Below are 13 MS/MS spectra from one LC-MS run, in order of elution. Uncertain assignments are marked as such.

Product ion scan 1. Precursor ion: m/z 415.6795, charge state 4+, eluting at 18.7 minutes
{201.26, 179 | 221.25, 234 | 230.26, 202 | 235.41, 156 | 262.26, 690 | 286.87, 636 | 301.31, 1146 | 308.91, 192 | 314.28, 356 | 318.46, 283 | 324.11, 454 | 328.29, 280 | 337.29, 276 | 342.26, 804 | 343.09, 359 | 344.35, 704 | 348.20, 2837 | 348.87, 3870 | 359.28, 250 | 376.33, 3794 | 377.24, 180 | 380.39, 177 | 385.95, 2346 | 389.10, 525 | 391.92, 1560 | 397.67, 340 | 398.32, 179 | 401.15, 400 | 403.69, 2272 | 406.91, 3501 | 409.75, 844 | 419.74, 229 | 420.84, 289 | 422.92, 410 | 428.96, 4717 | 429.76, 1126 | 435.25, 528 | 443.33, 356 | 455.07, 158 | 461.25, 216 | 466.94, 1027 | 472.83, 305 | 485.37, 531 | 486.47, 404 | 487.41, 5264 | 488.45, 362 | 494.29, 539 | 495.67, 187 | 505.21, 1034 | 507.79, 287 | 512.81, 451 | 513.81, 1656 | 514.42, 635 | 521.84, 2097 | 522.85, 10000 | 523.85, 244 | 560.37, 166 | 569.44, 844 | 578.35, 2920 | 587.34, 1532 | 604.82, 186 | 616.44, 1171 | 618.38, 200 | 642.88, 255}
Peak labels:
* 262.26 = y2 +SR
* 376.33 = y3 +N
* 505.21 = y4 +E
* 618.38 = y5 +L
* 494.29 = y8^2+ +ESD[Cation:Ca]
* 522.85 = y9^2+ +G
* 587.34 = y10^2+ +E
* 301.31 = b1 +[TMT6plex]-A
* 487.41 = b3 +DA
* 616.44 = b4 +E
* 521.84 = b8^2+
* 359.28 = y3-NH3
* 569.44 = b9-H2O^2+
* 578.35 = b9^2+ or y10-H2O^2+
* 377.24 = y3 iso1
* 488.45 = b3 iso1
Peptide call: [TMT6plex]-ADAEGESDLENSR plus a calcium ion in place of two protons (+37.947 Da), site not determined (high, 90%)
Species: Mus musculus | Neutral mass: 1658.689 Da

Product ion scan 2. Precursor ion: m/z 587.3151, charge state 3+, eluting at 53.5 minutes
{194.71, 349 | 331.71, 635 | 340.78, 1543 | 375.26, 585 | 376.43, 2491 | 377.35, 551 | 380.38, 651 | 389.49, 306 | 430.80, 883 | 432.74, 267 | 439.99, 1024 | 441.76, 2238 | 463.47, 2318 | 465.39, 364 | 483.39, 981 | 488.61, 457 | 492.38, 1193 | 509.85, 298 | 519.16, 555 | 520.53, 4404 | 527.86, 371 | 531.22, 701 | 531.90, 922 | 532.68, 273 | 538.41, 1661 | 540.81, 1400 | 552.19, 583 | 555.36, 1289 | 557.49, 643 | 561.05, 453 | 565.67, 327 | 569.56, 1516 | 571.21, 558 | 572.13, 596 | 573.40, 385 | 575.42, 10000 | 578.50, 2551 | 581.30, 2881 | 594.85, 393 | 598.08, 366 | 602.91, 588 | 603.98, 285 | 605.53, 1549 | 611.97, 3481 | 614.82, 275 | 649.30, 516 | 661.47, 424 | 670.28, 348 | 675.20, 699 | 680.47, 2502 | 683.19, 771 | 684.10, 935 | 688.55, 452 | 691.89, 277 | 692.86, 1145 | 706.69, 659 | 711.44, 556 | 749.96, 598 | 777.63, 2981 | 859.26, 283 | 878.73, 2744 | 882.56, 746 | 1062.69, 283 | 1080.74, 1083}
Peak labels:
* 376.43 = y1 +K[TMT6plex]
* 463.47 = y2 +S
* 520.53 = y3 +G
* 680.47 = y4 +C[Carbamidomethyl]
* 340.78 = y4^2+
* 882.56 = y6 +N[Deamidated]S
* 441.76 = y6^2+
* 527.86 = y8^2+ +AT
* 578.50 = y9^2+ +T
* 605.53 = b3 +[TMT6plex]-YVI
* 706.69 = b4 +T
* 777.63 = b5 +A
* 878.73 = b6 +T
* 439.99 = b6^2+
* 1080.74 = b8 +N[Deamidated]S
* 540.81 = b8^2+
* 692.86 = b11^2+ +C[Carbamidomethyl]GS
* 483.39 = y7-H2O^2+
* 569.56 = y9-H2O^2+
* 688.55 = b4-H2O
* 1062.69 = b8-H2O
* 531.90 = b8-H2O^2+
* 611.97 = b9-H2O^2+
* 684.10 = b11-H2O^2+
* 492.38 = y7^2+ or b2
* 377.35 = y1 iso1
Peptide call: [TMT6plex]-YVITATN[Deamidated]SC[Carbamidomethyl]GSK[TMT6plex] (high, 95%)
Share of listed intensity explained: 57% | Species: Mus musculus | Neutral mass: 1758.923 Da

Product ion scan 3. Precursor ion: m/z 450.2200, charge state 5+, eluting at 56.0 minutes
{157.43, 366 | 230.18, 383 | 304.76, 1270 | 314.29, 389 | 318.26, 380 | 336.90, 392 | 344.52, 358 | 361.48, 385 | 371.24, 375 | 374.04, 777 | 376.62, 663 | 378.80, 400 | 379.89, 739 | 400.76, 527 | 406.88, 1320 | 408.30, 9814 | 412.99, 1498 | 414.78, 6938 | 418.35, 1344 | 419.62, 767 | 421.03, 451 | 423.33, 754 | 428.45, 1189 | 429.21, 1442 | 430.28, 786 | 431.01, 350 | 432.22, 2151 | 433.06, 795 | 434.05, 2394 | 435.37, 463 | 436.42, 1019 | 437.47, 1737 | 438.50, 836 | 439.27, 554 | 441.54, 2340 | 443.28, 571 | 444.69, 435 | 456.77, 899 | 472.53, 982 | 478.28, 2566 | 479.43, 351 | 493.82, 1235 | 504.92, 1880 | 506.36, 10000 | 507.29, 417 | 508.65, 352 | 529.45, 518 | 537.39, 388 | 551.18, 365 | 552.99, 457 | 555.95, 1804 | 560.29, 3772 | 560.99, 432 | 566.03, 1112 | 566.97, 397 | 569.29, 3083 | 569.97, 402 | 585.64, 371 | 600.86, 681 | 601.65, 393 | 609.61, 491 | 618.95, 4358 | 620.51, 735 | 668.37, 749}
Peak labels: none
Peptide call: no reliable match
Neutral mass: 2246.064 Da

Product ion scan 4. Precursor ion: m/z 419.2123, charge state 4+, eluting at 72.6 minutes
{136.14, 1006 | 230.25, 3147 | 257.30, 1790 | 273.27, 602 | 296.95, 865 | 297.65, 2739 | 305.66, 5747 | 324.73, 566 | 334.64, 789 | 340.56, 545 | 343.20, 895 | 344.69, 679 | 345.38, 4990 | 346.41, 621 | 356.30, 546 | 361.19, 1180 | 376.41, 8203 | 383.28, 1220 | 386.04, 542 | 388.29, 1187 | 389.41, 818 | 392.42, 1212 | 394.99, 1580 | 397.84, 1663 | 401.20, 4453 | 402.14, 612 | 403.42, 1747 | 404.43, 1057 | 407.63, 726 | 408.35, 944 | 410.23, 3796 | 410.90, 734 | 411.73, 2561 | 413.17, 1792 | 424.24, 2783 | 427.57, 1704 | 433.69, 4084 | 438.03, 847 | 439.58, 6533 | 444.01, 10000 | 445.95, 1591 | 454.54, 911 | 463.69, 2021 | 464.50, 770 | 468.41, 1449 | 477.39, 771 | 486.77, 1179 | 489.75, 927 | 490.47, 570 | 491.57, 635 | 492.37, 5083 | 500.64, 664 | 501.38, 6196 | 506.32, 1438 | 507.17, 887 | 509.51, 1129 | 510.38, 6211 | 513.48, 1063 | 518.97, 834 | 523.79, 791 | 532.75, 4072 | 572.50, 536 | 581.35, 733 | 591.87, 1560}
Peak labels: none
Peptide call: no reliable match
Neutral mass: 1672.820 Da

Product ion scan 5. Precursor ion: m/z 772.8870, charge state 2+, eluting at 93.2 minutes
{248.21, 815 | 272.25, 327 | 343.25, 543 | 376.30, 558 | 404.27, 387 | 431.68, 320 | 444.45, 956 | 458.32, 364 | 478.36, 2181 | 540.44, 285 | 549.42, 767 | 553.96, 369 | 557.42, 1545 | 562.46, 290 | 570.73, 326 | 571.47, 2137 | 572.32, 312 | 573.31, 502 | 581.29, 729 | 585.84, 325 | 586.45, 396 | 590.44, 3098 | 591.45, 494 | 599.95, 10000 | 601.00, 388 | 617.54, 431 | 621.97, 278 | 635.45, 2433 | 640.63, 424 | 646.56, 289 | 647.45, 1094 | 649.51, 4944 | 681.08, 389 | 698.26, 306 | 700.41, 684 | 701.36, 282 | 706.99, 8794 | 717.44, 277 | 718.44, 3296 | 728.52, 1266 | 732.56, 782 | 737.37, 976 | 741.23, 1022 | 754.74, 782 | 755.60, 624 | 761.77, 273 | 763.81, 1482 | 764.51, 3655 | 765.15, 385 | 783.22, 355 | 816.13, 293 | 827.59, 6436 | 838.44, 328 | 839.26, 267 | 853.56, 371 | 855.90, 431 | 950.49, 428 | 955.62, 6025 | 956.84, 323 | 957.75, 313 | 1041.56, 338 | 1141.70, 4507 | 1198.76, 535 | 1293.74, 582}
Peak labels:
* 248.21 = y2 +DN
* 404.27 = y4 +GV
* 590.44 = y5 +W
* 718.44 = y6 +Q
* 444.45 = b2 +[TMT6plex]-VD
* 581.29 = b3 +H
* 728.52 = b4 +F
* 827.59 = b5 +V
* 955.62 = b6 +Q
* 478.36 = b6^2+
* 1141.70 = b7 +W
* 571.47 = b7^2+
* 1198.76 = b8 +G
* 649.51 = b9^2+ +V
* 706.99 = b10^2+ +D
* 573.31 = y5-NH3
* 599.95 = b8^2+ or y10-H2O^2+
* 763.81 = prec-H2O^2+
* 591.45 = y5 iso1
Peptide call: [TMT6plex]-VDHFVQWGVDN (very high, 99%)
Share of listed intensity explained: 69% | Species: Mus musculus | Neutral mass: 1543.759 Da

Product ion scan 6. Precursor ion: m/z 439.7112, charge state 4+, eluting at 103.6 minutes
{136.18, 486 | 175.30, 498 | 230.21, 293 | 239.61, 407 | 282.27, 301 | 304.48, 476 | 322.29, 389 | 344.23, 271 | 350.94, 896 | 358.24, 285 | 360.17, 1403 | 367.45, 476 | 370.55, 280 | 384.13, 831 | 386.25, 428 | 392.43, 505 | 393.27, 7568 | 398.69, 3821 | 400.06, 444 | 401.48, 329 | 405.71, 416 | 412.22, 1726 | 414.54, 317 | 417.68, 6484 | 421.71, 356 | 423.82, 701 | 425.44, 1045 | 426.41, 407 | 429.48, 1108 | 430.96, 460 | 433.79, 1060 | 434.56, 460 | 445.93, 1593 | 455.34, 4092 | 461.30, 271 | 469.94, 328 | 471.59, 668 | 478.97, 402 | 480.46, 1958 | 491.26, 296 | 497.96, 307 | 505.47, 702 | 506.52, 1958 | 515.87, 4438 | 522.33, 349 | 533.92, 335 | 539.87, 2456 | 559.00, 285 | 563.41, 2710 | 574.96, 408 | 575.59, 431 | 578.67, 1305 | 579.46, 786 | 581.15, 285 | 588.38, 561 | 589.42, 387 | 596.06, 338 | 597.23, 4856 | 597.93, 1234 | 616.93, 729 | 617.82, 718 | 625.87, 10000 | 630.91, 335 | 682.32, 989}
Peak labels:
* 322.29 = y2 +FR
* 522.33 = y4 +EA
* 480.46 = y8^2+
* 515.87 = y9^2+ +A
* 597.23 = y10^2+ +Y
* 625.87 = y11^2+ +G
* 506.52 = b2 +[TMT6plex]-YL
* 563.41 = b3 +G
* 539.87 = b7^2+
* 393.27 = y3 or b1
* 682.32 = y12^2+ or b10^2+
* 136.18 = immonium Y
Peptide call: [TMT6plex]-YLGYANEVGEAFR and a calcium ion in place of two protons (+37.947 Da), position not fixed by the fragments (high, 90%)
Species: Mus musculus | Neutral mass: 1754.816 Da

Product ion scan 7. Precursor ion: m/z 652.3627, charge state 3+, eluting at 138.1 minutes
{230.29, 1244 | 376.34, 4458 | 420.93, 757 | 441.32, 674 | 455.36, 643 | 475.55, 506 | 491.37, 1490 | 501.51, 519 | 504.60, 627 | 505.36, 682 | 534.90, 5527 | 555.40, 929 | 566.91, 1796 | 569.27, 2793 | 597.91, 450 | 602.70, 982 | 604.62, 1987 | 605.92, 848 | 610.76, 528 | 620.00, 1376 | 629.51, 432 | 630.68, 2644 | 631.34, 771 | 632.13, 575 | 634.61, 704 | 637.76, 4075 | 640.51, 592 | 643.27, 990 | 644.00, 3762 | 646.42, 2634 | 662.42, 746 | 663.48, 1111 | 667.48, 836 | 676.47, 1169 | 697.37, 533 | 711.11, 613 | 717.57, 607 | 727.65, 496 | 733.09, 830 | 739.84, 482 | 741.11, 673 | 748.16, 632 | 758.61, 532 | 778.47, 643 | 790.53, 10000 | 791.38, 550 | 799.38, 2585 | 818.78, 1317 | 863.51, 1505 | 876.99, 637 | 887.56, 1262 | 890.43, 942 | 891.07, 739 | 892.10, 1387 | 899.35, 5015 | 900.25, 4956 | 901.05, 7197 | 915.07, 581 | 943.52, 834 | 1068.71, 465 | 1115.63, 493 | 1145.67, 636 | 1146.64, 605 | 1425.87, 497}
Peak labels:
* 376.34 = y1 +K[TMT6plex]
* 491.37 = y2 +D
* 604.62 = y3 +L
* 717.57 = y4 +I
* 818.78 = y5 +T
* 1068.71 = y7 +VE[Cation:Na]
* 534.90 = y7^2+
* 663.48 = y9^2+ +QE
* 778.47 = y11^2+ +TE
* 501.51 = b3 +[TMT6plex]-GLT
* 630.68 = b4 +E
* 758.61 = b5 +Q
* 887.56 = b6 +E
* 569.27 = b8^2+ +VE[Cation:Na]
* 620.00 = b9^2+ +T
* 676.47 = b10^2+ +I
* 733.09 = b11^2+ +L
* 790.53 = b12^2+ +D
* 667.48 = b10-H2O^2+
Peptide call: [TMT6plex]-GLTEQEVETILDK[TMT6plex] and a sodium ion in place of a proton (+21.982 Da), position not fixed by the fragments (high, 90%)
Neutral mass: 1954.066 Da

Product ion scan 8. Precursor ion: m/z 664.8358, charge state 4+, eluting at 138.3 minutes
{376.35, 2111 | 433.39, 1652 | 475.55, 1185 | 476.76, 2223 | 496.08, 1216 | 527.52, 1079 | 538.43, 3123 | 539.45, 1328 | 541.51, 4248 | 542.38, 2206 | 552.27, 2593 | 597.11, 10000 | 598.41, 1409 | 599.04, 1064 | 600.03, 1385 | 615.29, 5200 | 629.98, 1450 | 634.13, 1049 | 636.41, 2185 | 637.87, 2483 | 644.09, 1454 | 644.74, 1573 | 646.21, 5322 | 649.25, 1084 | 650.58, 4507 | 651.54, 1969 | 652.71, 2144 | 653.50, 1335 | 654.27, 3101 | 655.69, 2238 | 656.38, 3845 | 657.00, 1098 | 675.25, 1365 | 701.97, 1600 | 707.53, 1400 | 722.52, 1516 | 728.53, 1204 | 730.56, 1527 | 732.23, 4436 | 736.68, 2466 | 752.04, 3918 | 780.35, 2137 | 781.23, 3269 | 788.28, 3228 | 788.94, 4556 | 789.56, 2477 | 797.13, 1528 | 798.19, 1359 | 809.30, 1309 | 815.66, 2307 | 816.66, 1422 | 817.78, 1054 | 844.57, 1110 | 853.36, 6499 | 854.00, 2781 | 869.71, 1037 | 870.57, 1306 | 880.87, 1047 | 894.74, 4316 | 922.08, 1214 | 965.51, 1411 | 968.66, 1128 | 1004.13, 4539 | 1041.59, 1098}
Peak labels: none
Peptide call: none found
Neutral mass: 2655.314 Da

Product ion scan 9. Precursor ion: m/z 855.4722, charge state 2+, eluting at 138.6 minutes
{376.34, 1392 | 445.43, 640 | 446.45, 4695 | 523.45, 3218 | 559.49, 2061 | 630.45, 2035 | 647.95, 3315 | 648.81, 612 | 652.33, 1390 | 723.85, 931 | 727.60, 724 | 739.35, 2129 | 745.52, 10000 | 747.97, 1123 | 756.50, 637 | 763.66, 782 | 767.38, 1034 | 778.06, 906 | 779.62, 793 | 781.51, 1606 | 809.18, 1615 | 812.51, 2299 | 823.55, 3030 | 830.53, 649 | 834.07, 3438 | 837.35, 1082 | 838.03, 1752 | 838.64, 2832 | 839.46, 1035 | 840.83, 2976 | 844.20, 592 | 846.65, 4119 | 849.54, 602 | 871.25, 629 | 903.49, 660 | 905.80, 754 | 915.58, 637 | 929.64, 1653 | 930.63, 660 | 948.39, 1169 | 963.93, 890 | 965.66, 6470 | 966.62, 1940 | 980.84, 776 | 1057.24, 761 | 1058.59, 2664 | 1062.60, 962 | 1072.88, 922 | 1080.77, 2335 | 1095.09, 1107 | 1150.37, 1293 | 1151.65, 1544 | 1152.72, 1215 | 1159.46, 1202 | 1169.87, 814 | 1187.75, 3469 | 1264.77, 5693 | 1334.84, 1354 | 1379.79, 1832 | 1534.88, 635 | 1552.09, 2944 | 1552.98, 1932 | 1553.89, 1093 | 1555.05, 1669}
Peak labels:
* 376.34 = y1 +K[TMT6plex]
* 523.45 = y2 +F
* 781.51 = y4 +EE
* 965.66 = y6 +LA
* 1080.77 = y7 +N[Deamidated]
* 1151.65 = y8 +A
* 1264.77 = y9 +I
* 1379.79 = y10 +D
* 446.45 = b2 +[TMT6plex]-TD
* 559.49 = b3 +I
* 630.45 = b4 +A
* 745.52 = b5 +N[Deamidated]
* 929.64 = b7 +LA
* 1058.59 = b8 +E
* 1187.75 = b9 +E
* 1334.84 = b10 +F
* 763.66 = y4-H2O
* 1062.60 = y7-H2O
* 727.60 = b5-H2O
* 830.53 = a6
* 846.65 = prec-H2O^2+
* 930.63 = b7 iso1
* 966.62 = y6 iso1
* 1152.72 = y8 iso1
Peptide call: [TMT6plex]-TDIAN[Deamidated]LAEEFK[TMT6plex] (very high, 99%)
Share of listed intensity explained: 54% | Species: Mus musculus | Neutral mass: 1708.930 Da

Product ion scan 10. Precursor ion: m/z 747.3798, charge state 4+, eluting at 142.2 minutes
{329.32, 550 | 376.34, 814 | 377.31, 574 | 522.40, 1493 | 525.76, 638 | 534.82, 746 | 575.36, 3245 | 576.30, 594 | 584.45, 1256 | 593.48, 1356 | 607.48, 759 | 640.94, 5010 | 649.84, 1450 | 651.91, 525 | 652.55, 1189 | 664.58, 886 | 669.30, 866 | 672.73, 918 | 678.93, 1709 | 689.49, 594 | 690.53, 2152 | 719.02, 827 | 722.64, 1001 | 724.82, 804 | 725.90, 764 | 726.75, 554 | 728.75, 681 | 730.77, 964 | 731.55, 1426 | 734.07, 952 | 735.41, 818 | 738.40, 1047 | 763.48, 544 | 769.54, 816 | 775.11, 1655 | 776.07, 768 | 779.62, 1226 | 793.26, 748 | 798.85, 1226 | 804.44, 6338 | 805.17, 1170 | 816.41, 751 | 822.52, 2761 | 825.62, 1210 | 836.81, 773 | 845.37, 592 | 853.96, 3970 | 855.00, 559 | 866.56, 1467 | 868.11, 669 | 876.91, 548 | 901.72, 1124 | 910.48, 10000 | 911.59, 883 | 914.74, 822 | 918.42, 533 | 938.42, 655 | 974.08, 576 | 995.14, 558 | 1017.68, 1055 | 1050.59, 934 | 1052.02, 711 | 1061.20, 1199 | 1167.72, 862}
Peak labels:
* 522.40 = y4
* 593.48 = y5 +A
* 664.58 = y6 +A
* 719.02 = y13^2+
* 804.44 = y15^2+ +GN
* 853.96 = y16^2+ +V
* 910.48 = y17^2+ +I
* 1061.20 = y20^2+ +DSV
* 329.32 = b1 +[TMT6plex]-V
* 652.55 = b4 +PPE
* 866.56 = b6 +TI
* 1167.72 = b9 +DSV
* 640.94 = b10^2+ +I
* 825.62 = b14^2+
* 575.36 = y5-H2O
* 901.72 = y17-H2O^2+
* 576.30 = y5-H2O iso1
Peptide call: [TMT6plex]-VPPETIDSVIVGNVM[Oxidation]QSSSDAAYLAR with a sodium ion in place of a proton (+21.982 Da) (unlocalised) (low, 40%)
Neutral mass: 2985.490 Da

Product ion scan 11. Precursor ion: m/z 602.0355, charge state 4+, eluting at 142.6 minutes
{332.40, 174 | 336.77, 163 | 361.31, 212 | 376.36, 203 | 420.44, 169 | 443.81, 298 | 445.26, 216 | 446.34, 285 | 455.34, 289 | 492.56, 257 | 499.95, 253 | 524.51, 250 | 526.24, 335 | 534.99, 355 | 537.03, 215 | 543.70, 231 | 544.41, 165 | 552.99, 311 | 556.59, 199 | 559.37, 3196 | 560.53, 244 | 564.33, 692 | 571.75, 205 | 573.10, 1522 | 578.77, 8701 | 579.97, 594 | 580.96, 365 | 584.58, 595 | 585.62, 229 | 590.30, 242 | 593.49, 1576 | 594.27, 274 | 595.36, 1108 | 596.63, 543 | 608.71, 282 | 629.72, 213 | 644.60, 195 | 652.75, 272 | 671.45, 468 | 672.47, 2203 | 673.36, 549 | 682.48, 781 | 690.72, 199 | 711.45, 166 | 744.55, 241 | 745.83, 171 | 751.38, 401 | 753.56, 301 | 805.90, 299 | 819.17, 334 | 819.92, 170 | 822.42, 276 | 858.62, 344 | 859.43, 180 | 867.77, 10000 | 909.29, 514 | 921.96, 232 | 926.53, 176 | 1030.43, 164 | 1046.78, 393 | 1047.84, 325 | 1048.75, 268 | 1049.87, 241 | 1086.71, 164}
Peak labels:
* 361.31 = y3 +SVR
* 578.77 = y10^2+
* 867.77 = y15^2+
* 446.34 = b2 +[TMT6plex]-SE
* 559.37 = b3 +I
* 672.47 = b4 +I
* 560.53 = b3 iso1
* 673.36 = b4 iso1
Peptide call: [TMT6plex]-SEIIPMFSNLASDEQDSVR and a calcium ion in place of two protons (+37.947 Da), position not fixed by the fragments (moderate, 80%)
Neutral mass: 2404.113 Da

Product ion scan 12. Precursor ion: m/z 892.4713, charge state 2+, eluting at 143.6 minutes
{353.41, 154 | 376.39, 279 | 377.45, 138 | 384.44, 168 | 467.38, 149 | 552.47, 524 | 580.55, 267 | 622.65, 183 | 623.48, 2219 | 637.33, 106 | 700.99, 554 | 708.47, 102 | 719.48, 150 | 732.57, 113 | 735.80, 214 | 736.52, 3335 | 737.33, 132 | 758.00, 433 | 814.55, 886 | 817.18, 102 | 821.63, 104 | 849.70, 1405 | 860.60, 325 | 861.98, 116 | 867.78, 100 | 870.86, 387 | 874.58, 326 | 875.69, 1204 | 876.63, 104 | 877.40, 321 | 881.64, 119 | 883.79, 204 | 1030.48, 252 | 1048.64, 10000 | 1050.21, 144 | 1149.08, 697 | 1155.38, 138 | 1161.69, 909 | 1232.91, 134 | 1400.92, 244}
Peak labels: none
Peptide call: no confident match
Neutral mass: 1782.928 Da

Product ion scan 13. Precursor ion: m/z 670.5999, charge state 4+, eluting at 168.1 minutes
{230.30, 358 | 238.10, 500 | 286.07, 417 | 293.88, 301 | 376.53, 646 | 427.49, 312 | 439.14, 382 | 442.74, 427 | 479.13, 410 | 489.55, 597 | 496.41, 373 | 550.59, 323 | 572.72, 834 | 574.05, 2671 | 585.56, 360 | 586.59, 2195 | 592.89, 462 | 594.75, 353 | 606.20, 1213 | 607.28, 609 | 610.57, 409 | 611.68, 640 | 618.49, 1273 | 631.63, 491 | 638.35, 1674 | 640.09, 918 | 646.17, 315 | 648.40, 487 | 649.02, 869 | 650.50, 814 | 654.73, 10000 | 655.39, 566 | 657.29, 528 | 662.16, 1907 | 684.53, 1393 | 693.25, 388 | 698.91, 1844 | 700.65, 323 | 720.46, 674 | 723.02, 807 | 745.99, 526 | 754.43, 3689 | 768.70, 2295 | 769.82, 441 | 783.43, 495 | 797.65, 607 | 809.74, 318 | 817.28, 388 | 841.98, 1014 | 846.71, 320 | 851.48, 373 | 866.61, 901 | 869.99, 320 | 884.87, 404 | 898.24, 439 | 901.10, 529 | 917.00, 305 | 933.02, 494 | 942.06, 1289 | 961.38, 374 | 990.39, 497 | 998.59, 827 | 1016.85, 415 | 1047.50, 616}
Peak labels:
* 376.53 = y1 +K[TMT6plex]
* 489.55 = y2 +I
* 586.59 = y3 +P
* 700.65 = y4 +N
* 720.46 = y10^2+
* 841.98 = y12^2+ +NE
* 942.06 = y14^2+ +SI
* 998.59 = y15^2+ +I
* 684.53 = b4
* 797.65 = b5 +I
* 884.87 = b6 +S
* 754.43 = b11^2+
* 654.73 = y9-H2O^2+
* 866.61 = b6-H2O
Peptide call: [TMT6plex]-FPPLISINENDPDLM[Oxidation]NPIK[TMT6plex], carrying a calcium ion in place of two protons (+37.947 Da) at an undetermined site (high, 90%)
Neutral mass: 2678.370 Da

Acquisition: Organism of origin: Mus musculus. Experimental condition: strain: Diversity Outbred; material: heart; mixed in run: 10 mice of ages 6, 12 and 18 months, both sexes. For digestion, trypsin was used. The fragmentation method was CID, and the measurements were made on Orbitrap Fusion. MS2 resolution: low (0.5 m/z tolerance).